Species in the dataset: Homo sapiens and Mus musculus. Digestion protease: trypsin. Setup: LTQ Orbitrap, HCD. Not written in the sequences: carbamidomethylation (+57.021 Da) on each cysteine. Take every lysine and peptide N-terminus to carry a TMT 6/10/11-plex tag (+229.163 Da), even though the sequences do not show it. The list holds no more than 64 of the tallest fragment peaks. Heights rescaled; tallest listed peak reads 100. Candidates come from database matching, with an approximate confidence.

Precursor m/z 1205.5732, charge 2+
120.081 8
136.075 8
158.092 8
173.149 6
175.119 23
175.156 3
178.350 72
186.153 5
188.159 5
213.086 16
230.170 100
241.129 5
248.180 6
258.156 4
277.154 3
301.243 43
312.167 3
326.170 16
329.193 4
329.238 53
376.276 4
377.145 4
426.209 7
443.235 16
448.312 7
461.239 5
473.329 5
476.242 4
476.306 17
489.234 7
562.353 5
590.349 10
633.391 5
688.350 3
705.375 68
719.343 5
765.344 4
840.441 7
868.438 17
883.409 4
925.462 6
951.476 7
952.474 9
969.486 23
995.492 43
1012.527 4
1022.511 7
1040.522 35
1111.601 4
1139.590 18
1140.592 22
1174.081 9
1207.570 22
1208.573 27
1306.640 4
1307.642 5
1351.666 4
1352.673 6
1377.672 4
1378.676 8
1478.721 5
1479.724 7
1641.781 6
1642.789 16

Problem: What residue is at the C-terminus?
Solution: Residue: arginine (R).

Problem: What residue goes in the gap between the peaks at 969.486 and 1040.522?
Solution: The gap amounts to 71.036; the matching residue is alanine (A) at residue mass 71.037.

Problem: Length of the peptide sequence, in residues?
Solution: A total of 18 residues.

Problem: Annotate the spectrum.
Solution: y1 175.12; b1 329.24; b2 476.31; b3 590.35; b4 705.38; b5 868.44; b6 969.49; b7 1040.52; b8 1139.59; b10 1351.67; y1-NH3 158.09; y2-CH4SO 258.16; y3-CH4SO 329.19; y4-CH4SO 443.24; y6-CH4SO 719.34; y8-CH4SO 995.49; y10-CH4SO 1207.57; y11-CH4SO 1306.64; y12-CH4SO 1377.67; y13-CH4SO 1478.72; y14-CH4SO 1641.78; b4-NH3 688.35; b6-H2O 951.48; b7-H2O 1022.51; a1 301.24; a2 448.31; a3 562.35; a5 840.44; a7 1012.53; a8 1111.60; int. PD 213.09; int. LY 277.15; int. PDL 326.17; int. FND 377.15; int. PDLY 489.23; int. PDLYFE 765.34; immonium F 120.08; immonium Y 136.08; cleaved tag 230.17; b8 iso1 1140.59; y10-CH4SO iso1 1208.57; y11-CH4SO iso1 1307.64; b10 iso1 1352.67; y13-CH4SO iso1 1479.72

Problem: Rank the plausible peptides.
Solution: VFNDYTAVPDLYFENAM[Oxidation]R
Posterior probability: 90%

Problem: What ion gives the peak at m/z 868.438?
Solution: That peak, m/z 868.438, is b5: the first 5 residues (VFNDY), charge 1+.

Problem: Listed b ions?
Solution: b1, b2, b3, b4, b5, b6, b7, b8 and b10.

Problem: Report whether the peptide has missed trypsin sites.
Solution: None were missed.

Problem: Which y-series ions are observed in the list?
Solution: y1.